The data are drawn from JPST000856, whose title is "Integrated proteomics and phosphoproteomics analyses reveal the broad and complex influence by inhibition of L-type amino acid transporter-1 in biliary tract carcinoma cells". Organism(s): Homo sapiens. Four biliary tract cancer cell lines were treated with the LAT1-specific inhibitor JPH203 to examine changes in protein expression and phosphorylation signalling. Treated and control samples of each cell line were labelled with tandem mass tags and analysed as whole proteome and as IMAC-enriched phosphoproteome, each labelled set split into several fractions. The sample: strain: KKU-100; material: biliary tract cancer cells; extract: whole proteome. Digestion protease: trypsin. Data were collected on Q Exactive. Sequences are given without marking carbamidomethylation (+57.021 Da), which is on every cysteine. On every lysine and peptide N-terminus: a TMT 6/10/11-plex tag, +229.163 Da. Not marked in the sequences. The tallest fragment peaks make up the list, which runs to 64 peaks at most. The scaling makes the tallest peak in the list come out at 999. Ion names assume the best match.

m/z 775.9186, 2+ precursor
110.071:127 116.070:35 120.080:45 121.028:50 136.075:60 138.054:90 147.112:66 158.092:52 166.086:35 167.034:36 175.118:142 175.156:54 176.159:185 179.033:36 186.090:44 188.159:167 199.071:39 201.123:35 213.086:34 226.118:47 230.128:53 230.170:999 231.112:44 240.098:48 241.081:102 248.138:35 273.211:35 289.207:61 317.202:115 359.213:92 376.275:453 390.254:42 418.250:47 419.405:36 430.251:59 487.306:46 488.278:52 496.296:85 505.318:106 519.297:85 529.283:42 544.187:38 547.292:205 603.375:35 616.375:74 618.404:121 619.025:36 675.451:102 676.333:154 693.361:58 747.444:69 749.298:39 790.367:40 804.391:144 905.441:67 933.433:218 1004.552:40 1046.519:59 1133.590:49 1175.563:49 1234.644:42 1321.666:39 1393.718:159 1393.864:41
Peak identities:
376.275  y1 +K
505.318  y2 +E
618.404  y3 +L
747.444  y4 +E
1004.552  y6 +EQ
1133.590  y7 +E
1234.644  y8 +T
317.202  b1 +S
418.250  b2 +T
547.292  b3 +E
676.333  b4 +E
804.391  b5 +Q
933.433  b6 +E
1046.519  b7 +L
1175.563  b8 +E
487.306  y2-H2O
529.283  b3-H2O
289.207  a1
390.254  a2
519.297  a3
905.441  a6
230.170  intact tag
Best hit: STEEQELEK, probability 99%
Formula: C60[13C]8H113N13[15N]2O25; Theoretical neutral mass: 1549.8241 Da; Error: -0.9 ppm; Cleavages seen: 8 of 8; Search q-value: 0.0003; Protein: Targeting protein for Xklp2 (TPX2, Q9ULW0); Species: Homo sapiens; Measured neutral mass: 1549.823 Da